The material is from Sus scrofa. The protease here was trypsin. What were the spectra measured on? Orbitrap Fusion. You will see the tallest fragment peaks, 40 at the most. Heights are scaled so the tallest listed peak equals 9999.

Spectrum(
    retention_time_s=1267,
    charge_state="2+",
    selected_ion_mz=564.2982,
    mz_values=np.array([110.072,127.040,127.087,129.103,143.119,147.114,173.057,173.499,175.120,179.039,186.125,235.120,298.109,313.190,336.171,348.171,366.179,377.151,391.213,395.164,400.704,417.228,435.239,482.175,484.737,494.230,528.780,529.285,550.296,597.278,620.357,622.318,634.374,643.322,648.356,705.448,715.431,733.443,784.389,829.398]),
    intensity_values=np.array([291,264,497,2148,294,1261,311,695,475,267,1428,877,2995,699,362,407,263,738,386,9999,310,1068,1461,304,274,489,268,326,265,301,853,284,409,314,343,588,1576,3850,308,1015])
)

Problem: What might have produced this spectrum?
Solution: IGKPHTVPC[Trioxidation]K
Confidence: 90%

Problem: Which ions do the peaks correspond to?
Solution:
147.11  y(1)
298.11  y(2)
395.16  y(3)
494.23  y(4)
829.40  y(7)
634.37  b(6)
733.44  b(7)
129.10  y(1)-18
377.15  y(3)-18
715.43  b(7)-18
143.12  a(2)
705.45  a(7)
186.13  int(GK)
235.12  int(PH)
336.17  int(PHT)
435.24  int(PHTV)
110.07  immonium H

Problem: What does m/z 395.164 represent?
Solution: For m/z 395.164, the assignment is y(3): the last 3 residues (PCK), charge 1+.

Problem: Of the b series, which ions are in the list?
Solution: b6 and b7.

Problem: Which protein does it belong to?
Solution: Small ribosomal subunit protein uS5 (RPS2, A0A8D0NC99), residues 251 to 260 (other genes whose proteins hold it: 4).